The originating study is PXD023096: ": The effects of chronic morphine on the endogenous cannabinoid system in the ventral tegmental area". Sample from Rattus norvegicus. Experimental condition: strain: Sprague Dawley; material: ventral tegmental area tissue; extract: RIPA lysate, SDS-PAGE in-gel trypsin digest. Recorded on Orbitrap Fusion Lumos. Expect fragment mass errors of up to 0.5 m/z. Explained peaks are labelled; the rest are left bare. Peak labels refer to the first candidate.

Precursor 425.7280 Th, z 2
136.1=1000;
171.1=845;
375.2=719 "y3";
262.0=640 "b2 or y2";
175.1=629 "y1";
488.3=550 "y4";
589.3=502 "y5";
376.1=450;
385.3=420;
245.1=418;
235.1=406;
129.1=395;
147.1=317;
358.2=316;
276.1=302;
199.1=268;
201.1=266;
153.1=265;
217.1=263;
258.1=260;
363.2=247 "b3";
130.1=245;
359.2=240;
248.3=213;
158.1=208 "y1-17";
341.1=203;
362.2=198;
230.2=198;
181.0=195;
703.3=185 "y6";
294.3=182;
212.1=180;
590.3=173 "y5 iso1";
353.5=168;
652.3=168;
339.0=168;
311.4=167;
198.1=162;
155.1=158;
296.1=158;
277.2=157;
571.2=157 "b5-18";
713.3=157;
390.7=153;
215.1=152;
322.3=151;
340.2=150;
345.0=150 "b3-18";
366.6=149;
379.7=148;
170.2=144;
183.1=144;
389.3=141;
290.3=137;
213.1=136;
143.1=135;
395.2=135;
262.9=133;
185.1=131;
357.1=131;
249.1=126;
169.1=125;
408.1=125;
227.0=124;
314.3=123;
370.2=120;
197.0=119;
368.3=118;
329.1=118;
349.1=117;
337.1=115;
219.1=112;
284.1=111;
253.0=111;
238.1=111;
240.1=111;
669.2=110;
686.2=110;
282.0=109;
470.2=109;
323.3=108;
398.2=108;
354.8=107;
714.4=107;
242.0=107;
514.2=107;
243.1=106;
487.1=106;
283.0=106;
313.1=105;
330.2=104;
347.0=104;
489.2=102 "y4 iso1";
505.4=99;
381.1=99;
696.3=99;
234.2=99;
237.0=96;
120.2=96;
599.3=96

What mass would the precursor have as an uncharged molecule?
It is 849.441 Da, since (m/z − 1.00728) × 2 gives that value.

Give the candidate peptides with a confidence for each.
M(ox)NTLLSR
Confidence: 0.90
Lower-ranked matches: M(ox)GSALLSR, 0.05

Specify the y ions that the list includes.
y1, y3, y4, y5 and y6.

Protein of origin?
Signal peptidase complex subunit 3 (Spcs3, Q568Z4), residues 1 to 7.

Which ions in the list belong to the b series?
b3.